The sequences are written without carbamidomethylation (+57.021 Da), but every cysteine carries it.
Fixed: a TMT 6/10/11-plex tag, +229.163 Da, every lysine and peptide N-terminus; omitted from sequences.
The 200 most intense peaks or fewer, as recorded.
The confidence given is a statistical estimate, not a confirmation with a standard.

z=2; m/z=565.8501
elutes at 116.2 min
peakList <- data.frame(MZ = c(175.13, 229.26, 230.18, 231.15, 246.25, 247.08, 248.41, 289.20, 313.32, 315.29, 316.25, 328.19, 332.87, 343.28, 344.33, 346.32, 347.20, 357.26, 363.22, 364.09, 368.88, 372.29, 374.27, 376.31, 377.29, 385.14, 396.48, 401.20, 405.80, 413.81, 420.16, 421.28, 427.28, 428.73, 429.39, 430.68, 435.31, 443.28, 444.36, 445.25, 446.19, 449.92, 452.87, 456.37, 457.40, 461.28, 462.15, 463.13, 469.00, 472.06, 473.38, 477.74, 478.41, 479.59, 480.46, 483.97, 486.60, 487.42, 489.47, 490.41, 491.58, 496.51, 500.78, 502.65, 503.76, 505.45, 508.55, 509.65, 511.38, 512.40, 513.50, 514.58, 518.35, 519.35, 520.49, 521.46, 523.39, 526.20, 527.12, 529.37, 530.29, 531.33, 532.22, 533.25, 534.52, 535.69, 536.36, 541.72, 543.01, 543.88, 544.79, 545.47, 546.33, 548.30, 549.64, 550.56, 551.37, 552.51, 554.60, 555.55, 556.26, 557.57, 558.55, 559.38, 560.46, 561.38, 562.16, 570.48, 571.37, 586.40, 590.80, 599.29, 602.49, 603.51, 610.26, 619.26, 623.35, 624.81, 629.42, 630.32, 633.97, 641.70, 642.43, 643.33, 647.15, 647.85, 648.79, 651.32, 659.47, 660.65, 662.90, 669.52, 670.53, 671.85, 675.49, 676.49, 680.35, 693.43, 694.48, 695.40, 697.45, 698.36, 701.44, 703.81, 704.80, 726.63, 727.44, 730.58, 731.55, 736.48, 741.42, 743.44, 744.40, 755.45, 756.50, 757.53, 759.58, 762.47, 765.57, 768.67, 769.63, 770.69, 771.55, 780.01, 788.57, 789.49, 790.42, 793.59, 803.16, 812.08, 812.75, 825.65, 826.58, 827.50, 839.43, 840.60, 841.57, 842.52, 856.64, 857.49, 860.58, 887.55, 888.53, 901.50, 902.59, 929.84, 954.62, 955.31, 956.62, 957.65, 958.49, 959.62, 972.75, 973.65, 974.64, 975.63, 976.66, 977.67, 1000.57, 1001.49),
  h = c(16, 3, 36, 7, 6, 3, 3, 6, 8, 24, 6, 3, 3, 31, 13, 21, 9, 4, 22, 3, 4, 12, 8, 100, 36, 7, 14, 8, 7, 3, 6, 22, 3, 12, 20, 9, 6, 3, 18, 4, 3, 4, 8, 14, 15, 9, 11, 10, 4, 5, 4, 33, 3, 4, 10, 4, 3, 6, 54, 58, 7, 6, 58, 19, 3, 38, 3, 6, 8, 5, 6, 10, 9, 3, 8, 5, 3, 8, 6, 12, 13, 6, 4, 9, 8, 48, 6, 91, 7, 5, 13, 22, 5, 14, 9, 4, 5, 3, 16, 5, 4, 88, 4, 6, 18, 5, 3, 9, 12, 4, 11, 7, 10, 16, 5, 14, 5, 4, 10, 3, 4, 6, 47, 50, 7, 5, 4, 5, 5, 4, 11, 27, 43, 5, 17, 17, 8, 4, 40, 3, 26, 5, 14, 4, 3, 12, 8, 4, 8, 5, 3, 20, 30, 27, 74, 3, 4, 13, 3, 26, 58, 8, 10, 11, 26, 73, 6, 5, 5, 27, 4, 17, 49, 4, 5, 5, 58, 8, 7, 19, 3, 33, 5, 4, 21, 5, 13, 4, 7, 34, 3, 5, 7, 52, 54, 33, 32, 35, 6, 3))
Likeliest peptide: ILNVVGMR, probability 0.90
Elemental formula: C47[13C]4H92N13[15N]O12S; Monoisotopic mass: 1129.6844 Da; Precursor mass error: +1.1 ppm; Order taken from the database: none
Annotated peaks:
175.13	y1
363.22	y3
462.15	y4
675.49	y6
788.57	y7
343.28	b1
456.37	b2
570.48	b3
669.52	b4
768.67	b5
825.65	b6
956.62	b7
315.29	a1
364.09	y3 M+1

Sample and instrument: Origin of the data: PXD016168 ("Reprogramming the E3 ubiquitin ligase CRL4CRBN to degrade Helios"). The sample was obtained from Homo sapiens. Recorded for this sample: run type: fraction series; strain: Jurkat; material: cells; health: T-cell acute lymphoblastic leukemia cell line; time: 4 hours; tmt channels: vehicle (DMSO) x3, ALV1 1 µM, ALV2 1 µM; fraction: 18. The sample was digested using trypsin. The fragmentation method was CID, and the measurements were made on Orbitrap Fusion Lumos. Fragments were measured at unit resolution, so match them within 0.5 m/z.